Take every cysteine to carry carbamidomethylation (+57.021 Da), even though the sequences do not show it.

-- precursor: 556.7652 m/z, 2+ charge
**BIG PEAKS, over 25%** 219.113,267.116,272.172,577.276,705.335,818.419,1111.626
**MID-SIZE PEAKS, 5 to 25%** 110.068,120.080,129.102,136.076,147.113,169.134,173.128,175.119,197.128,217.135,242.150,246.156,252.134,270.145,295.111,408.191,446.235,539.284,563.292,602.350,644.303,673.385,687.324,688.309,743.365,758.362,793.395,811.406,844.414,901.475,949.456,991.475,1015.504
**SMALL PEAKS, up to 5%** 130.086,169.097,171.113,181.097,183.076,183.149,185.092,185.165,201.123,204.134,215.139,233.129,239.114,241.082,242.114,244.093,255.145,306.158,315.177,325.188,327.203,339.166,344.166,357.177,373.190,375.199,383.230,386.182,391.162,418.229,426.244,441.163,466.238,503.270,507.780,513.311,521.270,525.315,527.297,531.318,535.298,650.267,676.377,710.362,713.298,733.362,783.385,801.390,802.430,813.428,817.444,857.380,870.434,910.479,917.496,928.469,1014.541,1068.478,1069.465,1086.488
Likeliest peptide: YMIQMAEAR
Conf.: confident, 99%
Modified residues: none | Mass error: +0.4 ppm | Matched intensity: 40% | Backbone bonds with an ion: 8 of 8 | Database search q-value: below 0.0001 | Measured neutral mass: 1111.516 Da | Residues whose order the peaks leave open: none
Peak labels: 175.12 y1 | 246.16 y2 | 375.20 y3 | 446.24 y4 | 577.28 y5 | 705.34 y6 | 818.42 y7 | 949.46 y8 | 295.11 b2 | 408.19 b3 | 687.32 y6-H2O | 688.31 y6-NH3 | 344.17 y6-H2O++ | 801.39 y7-NH3 | 650.27 b5-NH3 | 267.12 a2 | 373.19 MIQ internal | 136.08 imm Y

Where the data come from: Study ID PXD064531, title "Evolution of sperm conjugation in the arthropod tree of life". Conditions of this sample: organism: Cuerna striata; material: spermatostyles (pooled from several males); extract: SDS-PAGE gel slice, in-gel tryptic digest; fraction: gel slice 2. The protease used was trypsin. Run on Orbitrap Fusion Lumos.